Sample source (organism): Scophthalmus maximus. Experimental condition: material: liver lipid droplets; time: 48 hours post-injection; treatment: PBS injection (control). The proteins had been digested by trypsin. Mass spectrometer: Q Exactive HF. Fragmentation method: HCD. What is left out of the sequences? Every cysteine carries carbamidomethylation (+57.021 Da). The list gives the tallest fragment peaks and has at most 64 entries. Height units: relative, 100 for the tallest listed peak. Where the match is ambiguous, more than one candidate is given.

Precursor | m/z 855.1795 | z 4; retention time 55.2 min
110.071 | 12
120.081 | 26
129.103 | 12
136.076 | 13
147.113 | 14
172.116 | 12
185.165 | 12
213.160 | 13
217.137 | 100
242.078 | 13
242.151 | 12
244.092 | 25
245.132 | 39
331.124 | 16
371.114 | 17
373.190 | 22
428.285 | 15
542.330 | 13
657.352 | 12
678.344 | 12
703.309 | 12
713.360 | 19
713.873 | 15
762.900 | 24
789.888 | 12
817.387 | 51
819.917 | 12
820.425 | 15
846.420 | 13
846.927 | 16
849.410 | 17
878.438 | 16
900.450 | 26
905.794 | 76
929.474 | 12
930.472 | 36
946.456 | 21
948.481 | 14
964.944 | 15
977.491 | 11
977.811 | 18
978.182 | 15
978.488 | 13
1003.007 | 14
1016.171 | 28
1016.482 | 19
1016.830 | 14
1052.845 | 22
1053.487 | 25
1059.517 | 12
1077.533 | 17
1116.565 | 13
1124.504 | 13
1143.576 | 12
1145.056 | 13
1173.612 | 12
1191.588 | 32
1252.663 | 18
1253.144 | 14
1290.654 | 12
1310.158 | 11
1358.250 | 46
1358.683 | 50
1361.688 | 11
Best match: MLQDSGAPDGTLNIIHGQHAAVNFICDNPAIK (0.90)
Modified residues: only the fixed ones
Molecular formula: C147H233N43O47S2
Monoisotopic mass: 3416.6605 Da
Precursor mass error: +8.3 ppm
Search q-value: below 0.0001
Observed mass: 3416.689 Da
Explained peaks: a2 = 217.137, y25(3+) = 905.794, y7 = 817.387, b2 = 245.132, y8 = 930.472, y10 = 1191.588, immonium F = 120.081, QD internal = 244.092, b3 = 373.190, y9 = 1077.533, QDS internal = 331.124, y4 = 428.285, y27(3+) = 948.481, y18(2+) = 1003.007, y1 = 147.113, y5 = 542.330, y20(2+) = 1116.565, immonium H = 110.071, y26(3+) = 929.474, y6 = 657.352, y11 = 1290.654, y1-H2O = 129.103, LQ internal = 242.151, b7 = 703.309, y28(3+) = 977.491, y12 = 1361.688